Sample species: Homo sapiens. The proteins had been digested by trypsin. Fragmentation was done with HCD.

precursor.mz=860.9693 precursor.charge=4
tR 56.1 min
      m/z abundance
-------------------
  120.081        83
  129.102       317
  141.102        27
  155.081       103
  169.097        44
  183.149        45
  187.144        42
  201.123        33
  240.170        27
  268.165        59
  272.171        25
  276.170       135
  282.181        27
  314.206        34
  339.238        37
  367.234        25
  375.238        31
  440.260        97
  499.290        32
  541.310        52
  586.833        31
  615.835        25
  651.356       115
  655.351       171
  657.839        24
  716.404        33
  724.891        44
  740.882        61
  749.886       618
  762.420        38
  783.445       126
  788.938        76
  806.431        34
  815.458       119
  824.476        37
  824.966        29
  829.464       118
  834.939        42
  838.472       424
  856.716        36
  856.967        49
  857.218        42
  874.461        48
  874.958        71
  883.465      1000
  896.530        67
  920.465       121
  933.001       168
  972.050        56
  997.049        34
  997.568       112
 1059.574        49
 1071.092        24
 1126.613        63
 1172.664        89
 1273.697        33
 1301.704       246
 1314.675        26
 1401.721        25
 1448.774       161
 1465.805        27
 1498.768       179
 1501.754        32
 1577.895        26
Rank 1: APIFMRVPFLEFKVPGIPSGMETLKNTPAPR, very high
Mods: none
Chemical formula: C160H254N40O40S2
Calculated monoisotopic mass: 3439.8512 Da
Precursor mass error: -0.9 ppm
Intensity explained: 85%
Source protein: Sulfotransferase 1A2 (SULT1A2, P50226)
Residues: 73-103
Organism: Homo sapiens
Observed mass: 3439.848 Da
Order not fixed by the main ion series: A1-P2, F4-V7, P8-F9, G20-M21, P28-A29, P30-R31
Annotated peaks: 272.17 -> y2 | 440.26 -> y4 | 541.31 -> y5 | 655.35 -> y6 | 783.45 -> y7 | 896.53 -> y8 | 997.57 -> y9 | 499.29 -> y9(2+) | 1126.61 -> y10 | 1314.68 -> y12 | 657.84 -> y12(2+) | 1401.72 -> y13 | 1498.77 -> y14 | 749.89 -> y14(2+) | 806.43 -> y15(2+) | 834.94 -> y16(2+) | 883.47 -> y17(2+) | 933.00 -> y18(2+) | 997.05 -> y19(2+) | 169.10 -> b2 | 282.18 -> b3 | 815.46 -> b7 | 1059.57 -> b9 | 1172.66 -> b10 | 586.83 -> b10(2+) | 1301.70 -> b11 | 651.36 -> b11(2+) | 1448.77 -> b12 | 724.89 -> b12(2+) | 788.94 -> b13(2+) | 838.47 -> b14(2+) | 972.05 -> b17(2+) | 740.88 -> y14-H2O(2+) | 874.46 -> y17-H2O(2+) | 874.96 -> y17-NH3(2+) | 829.46 -> b14-H2O(2+) | 141.10 -> a2 | 856.72 -> p-NH3(4+) | 155.08 -> PG internal | 268.17 -> PGI internal | 276.17 -> FK internal | 367.23 -> VPGI internal | 375.24 -> FKV internal | 762.42 -> PFLEFK internal | 120.08 -> imm(F) | 856.97 -> p-NH3(4+) iso1 | 857.22 -> p-NH3(4+) iso2